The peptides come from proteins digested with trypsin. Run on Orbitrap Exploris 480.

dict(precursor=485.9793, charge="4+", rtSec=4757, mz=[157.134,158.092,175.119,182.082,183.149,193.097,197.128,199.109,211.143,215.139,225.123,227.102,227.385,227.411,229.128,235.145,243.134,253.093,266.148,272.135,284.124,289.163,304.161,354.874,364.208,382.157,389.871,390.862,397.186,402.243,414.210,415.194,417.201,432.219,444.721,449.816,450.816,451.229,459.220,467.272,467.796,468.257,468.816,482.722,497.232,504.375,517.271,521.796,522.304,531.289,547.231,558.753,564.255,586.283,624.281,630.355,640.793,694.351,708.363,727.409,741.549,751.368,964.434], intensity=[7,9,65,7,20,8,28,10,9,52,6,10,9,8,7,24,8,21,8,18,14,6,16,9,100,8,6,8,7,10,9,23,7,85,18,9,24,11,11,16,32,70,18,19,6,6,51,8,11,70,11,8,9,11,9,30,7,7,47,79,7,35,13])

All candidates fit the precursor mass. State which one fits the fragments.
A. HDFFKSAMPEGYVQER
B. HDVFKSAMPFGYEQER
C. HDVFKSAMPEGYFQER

A, i.e. HDFFKSAMPEGYVQER.

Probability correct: 99%
Interpreted peaks: y1 at 175.12; y2 at 304.16; y3 at 432.22; y4 at 531.29; y4 2+ at 266.15; y5 at 694.35; y6 at 751.37; b2 at 253.09; b4 at 547.23; b7 2+ at 417.20; b8 at 964.43; b8 2+ at 482.72; b11 2+ at 624.28; y1-NH3 at 158.09; y3-H2O at 414.21; y3-NH3 at 415.19; internal PEG at 284.12